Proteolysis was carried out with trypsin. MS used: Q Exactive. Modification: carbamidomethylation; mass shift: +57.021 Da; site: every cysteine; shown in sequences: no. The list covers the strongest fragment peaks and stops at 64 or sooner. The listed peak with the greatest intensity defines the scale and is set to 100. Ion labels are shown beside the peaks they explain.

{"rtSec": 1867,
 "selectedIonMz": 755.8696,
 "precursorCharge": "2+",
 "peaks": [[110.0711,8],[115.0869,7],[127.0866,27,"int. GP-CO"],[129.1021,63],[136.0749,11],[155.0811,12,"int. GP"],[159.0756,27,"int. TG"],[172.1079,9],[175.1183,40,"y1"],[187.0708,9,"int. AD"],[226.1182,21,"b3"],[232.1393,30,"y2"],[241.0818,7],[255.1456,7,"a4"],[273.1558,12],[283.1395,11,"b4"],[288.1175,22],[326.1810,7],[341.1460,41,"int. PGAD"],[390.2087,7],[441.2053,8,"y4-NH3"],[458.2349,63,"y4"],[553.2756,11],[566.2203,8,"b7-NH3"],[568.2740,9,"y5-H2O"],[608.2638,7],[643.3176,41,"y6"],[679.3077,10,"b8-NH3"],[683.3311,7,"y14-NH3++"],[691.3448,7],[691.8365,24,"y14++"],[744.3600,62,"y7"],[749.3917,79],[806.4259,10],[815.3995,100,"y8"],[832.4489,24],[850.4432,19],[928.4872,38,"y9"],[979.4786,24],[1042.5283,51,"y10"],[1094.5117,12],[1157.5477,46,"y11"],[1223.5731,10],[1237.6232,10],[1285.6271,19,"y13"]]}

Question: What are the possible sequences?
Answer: AGPGADNLATGQPEGR [very high]

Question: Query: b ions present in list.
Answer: b3 and b4.

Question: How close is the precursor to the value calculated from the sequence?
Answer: From the calculated m/z, 755.8659, an error of +4.9 ppm follows.

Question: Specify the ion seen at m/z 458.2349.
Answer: m/z 458.2349 is y4: the last 4 residues (PEGR), charge 1+.